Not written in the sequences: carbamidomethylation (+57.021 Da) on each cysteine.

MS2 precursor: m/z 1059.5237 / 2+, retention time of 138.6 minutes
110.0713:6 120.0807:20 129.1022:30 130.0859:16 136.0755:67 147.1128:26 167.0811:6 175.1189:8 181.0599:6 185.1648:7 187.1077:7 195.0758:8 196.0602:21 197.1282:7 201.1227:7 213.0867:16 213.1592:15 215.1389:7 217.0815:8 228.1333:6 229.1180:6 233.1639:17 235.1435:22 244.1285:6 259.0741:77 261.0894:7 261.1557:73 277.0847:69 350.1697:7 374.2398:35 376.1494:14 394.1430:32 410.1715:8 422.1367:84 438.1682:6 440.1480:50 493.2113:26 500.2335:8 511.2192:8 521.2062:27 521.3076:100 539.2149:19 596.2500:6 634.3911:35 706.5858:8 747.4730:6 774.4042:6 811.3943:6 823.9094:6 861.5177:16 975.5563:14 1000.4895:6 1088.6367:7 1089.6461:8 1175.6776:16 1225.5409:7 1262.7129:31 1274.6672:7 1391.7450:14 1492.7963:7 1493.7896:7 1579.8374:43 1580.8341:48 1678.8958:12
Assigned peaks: 147.11 -> y1 +K; 261.16 -> y2 +N; 374.24 -> y3 +L; 521.31 -> y4 +F; 634.39 -> y5 +I; 747.47 -> y6 +I; 861.52 -> y7 +N; 975.56 -> y8 +N; 1088.64 -> y9 +L; 1175.68 -> y10 +S; 1262.71 -> y11 +S; 1391.75 -> y12 +E; 1492.80 -> y13 +T; 1579.84 -> y14 +S; 1678.90 -> y15 +V; 277.08 -> b2 +EM(+15.99); 440.15 -> b3 +Y; 539.21 -> b4 +V; 129.10 -> y1-H2O; 130.09 -> y1-NH3; 244.13 -> y2-NH3; 213.09 -> b2-CH4SO; 259.07 -> b2-H2O; 376.15 -> b3-CH4SO; 422.14 -> b3-H2O; 521.21 -> b4-H2O; 511.22 -> a4; 187.11 -> internal VS; 201.12 -> internal SL; 217.08 -> internal ES; 228.13 -> internal LN; 350.17 -> internal YVS; 410.17 -> internal M(+15.99)YV; 120.08 -> Imm-F; 136.08 -> Imm-Y; 1089.65 -> y9 isotope; 1493.79 -> y13 isotope; 1580.83 -> y14 isotope
Sequence: EM(+15.99)YVSTESSLNNIIFLNK, 99%
Chemical formula: C93H148N22O32S
Error: -1.0 ppm
Intensity explained: 80%
Cleavages seen: 16 of 17
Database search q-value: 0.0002
Precursor neutral mass: 2117.033 Da

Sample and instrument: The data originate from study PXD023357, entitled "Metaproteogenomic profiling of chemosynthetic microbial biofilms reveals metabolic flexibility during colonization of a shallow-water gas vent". Sample conditions: organism: microbial mat metagenome (Epsilon- and Gammaproteobacteria); material: filamentous microbial biofilm; setting: shallow-water marine gas vent, about 3 m depth; extract: total protein, Laemmli buffer and urea, in-gel trypsin digest; method: label-free nanoLC-MS/MS, C18, Q Exactive HF, data-dependent acquisition. Digestion of the proteins employed trypsin.